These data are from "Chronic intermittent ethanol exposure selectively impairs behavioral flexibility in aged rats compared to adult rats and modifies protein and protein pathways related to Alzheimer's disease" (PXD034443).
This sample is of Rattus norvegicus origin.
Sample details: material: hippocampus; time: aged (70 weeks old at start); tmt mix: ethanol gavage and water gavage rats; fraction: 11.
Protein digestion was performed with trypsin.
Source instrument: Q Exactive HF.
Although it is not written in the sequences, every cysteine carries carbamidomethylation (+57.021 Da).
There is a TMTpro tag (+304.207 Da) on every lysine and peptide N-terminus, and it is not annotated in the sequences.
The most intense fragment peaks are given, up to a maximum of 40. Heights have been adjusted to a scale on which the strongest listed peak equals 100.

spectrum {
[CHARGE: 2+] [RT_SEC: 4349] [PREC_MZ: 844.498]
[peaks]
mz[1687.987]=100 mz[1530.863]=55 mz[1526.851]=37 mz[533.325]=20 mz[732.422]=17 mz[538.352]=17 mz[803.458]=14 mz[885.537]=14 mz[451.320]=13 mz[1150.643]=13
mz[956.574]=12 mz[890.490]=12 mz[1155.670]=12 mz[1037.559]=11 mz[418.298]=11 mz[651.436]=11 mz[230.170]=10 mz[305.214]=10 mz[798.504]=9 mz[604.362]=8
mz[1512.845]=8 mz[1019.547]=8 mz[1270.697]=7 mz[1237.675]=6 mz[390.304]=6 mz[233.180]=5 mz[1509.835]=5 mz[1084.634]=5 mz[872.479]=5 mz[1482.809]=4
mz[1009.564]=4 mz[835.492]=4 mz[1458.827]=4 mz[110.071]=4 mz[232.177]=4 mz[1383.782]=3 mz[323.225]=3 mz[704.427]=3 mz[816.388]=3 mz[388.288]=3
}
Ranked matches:
  LDAQASFLSK (99%)
Modifications: only the fixed ones | Formula: C64[13C]14H128N14[15N]4O22 | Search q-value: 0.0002 | Organism: Rattus norvegicus | Neutral mass: 1686.981 Da | Order taken from the database: none
Peaks accounted for:
305.21 → whole tag
390.30 → a1
418.30 → b1
451.32 → y1
533.33 → b2
538.35 → y2
604.36 → b3
651.44 → y3
704.43 → a4
732.42 → b4
798.50 → y4
803.46 → b5
835.49 → precursor-H2O++
872.48 → b6-H2O
885.54 → y5
890.49 → b6
956.57 → y6
1009.56 → a7
1019.55 → b7-H2O
1037.56 → b7
1084.63 → y7
1150.64 → b8
1155.67 → y8
1237.68 → b9
1270.70 → y9
1687.99 → precursor